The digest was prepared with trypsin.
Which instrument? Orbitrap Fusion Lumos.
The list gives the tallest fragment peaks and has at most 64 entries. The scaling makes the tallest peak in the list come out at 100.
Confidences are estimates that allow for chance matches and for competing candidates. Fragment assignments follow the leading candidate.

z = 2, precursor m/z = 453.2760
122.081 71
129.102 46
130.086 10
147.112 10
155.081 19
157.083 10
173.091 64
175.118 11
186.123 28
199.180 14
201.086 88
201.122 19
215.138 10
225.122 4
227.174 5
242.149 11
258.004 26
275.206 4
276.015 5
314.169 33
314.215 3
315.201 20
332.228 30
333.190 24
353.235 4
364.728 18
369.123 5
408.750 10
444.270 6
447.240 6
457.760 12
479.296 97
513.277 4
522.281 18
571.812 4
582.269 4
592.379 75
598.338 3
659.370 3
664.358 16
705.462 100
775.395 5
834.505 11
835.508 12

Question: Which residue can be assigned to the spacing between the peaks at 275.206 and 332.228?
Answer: It works out to 57.022, which fits glycine (G) (residue mass 57.021).

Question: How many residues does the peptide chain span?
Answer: The peptide is 8 residues long.

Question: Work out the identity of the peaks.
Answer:
* 129.102 = y1-18
* 130.086 = y1-17
* 147.112 = y1
* 173.091 = a2
* 186.123 = int. GK
* 199.180 = int. LI-28
* 201.086 = b2
* 227.174 = int. LI
* 275.206 = y2
* 314.169 = b3
* 314.215 = y3-18
* 315.201 = y3-17
* 332.228 = y3
* 333.190 = int. FGK
* 353.235 = y6^2+
* 408.750 = y7-18^2+
* 444.270 = prec-18^2+
* 479.296 = y4
* 592.379 = y5
* 705.462 = y6
* 834.505 = y7

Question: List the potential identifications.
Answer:
* AELIFGKK | 0.99